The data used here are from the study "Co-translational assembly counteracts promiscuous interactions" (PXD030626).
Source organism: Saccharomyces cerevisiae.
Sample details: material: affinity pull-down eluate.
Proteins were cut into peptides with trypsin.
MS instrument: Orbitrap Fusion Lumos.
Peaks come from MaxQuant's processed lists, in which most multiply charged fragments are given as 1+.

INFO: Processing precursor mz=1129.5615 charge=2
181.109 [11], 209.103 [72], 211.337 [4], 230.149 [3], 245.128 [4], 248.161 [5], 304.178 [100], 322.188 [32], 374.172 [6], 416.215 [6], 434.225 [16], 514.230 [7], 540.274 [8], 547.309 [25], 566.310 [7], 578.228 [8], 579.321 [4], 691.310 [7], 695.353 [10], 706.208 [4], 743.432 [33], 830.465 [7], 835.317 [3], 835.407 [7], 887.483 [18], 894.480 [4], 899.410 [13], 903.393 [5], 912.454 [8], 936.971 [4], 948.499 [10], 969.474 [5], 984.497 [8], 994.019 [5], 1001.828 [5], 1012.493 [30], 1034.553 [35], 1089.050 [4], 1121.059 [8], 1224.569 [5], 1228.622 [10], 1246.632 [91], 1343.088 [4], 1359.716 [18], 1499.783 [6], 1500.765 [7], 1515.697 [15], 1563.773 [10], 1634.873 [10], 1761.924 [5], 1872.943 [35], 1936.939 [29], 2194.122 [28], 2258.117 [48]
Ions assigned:
mz,ion
248.161,y2 +TK
434.225,y4 +EG
547.309,y5 +I
743.432,y7 +PV
830.465,y8 +S
887.483,y9 +G
1034.553,y10 +F
1246.632,y12 +PD
1359.716,y13 +L
1563.773,y15 +GM(+15.99)
1936.939,y18 +PFE
209.103,b2 +HA
322.188,b3 +L
566.310,b5 +PF
695.353,b6 +E
899.410,b8 +GM(+15.99)
1012.493,b9 +L
1224.569,b11 +PD
1515.697,b14 +FGS
230.149,y2-18
416.215,y4-18
1228.622,y12-18
1499.783,y15-64
1872.943,y18-64
304.178,b3-18
835.407,b8-64
948.499,b9-64
181.109,a2
984.497,a9
1121.059,p-17(2+)
2258.117,p
245.128,PF internal
374.172,PFE internal
578.228,PFEGM(+15.99) internal
691.310,PFEGM(+15.99)L internal
Interpretation: HALPFEGM(+15.99)LPDFGSPVIEGTK
Match probability: 99%
Elemental formula: C103H156N24O31S
Precursor mass error: -0.2 ppm
Intensity explained: 86%
Cleavages seen: 13 of 20
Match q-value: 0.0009
Protein match: Acetyl-CoA carboxylase (ACC1, Q00955)
Residues: 777-797
Neutral mass: 2257.108 Da